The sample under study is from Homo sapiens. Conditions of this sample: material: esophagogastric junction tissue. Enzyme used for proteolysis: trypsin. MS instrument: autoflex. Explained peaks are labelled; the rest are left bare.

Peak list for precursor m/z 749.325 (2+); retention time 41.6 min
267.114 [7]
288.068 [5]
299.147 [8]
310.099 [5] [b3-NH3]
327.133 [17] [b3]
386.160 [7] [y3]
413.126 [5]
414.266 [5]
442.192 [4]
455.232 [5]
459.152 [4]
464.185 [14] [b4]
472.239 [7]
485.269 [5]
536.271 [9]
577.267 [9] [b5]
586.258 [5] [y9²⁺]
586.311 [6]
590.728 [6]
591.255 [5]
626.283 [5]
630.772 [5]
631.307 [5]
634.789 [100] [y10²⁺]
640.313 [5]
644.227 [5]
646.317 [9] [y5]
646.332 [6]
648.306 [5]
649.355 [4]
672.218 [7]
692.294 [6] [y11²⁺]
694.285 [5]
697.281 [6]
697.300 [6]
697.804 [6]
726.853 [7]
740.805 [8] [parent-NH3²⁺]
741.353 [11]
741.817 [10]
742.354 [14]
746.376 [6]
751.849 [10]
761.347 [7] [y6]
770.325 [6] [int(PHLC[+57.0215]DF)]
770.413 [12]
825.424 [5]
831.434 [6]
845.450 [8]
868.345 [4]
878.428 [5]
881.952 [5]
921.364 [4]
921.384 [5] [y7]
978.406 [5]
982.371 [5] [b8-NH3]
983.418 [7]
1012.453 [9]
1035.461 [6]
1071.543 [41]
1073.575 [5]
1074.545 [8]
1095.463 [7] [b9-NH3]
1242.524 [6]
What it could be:
1) NDPHLC[+57.0215]DFIETH (confidence 99%)
Mods: carbamidomethylation on C6
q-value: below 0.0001
Taxon: Homo sapiens
Neutral mass: 1496.635 Da
Specificity: one end was not made by the enzyme
Residues the ladder does not order: F8-I9, E10-H12